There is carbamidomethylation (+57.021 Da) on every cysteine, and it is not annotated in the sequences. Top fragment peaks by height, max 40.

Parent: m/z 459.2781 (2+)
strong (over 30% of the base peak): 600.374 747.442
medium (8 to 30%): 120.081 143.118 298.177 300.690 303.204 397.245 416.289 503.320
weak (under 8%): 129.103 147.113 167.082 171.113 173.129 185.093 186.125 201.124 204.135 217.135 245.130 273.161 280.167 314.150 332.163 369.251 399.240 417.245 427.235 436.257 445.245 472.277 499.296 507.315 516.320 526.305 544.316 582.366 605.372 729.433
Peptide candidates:
1) AVFPSIVGK - 99%
Formula: C44H72N10O11
Monoisotopic mass: 916.5382 Da
Mass error: +3.7 ppm
Bonds covered: 7 of 8
Protein's organism: Toxoplasma gondii
Peak annotations: 600.374 y(6), 747.442 y(7), 503.320 y(5), 303.204 y(3), 298.177 internal PSI, 120.081 Imm-F, 397.245 internal PSIV, 143.118 a(2), 416.289 y(4), 300.690 y(6)²⁺, 280.167 internal PSI-H2O, 171.113 b(2), 204.135 y(2), 729.433 y(7)-H2O, 445.245 internal FPSI, 332.163 internal FPS, 185.093 internal PS, 314.150 internal FPS-H2O, 245.130 internal FP, 582.366 y(6)-H2O, 173.129 internal SI-CO, 217.135 internal FP-CO, 129.103 y(1)-H2O, 186.125 y(2)-H2O, 167.082 internal PS-H2O, 147.113 y(1), 201.124 internal SI

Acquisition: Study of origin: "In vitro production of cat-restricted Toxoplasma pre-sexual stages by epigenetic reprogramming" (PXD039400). Species in the dataset: Homo sapiens and Toxoplasma gondii RH. Experimental condition: strain: RH AP2XII-1 mAID / AP2XI-2 mAID; material: infected human foreskin fibroblast cells; genotype: AP2XII-1 and AP2XI-2 conditional double knockdown (auxin-inducible degron); treatment: indole-3-acetic acid (AP2 depletion); time: 48 h; medium: DMEM with 10% fetal bovine serum. Proteolysis: trypsin. Note that the instrument was Q Exactive HF.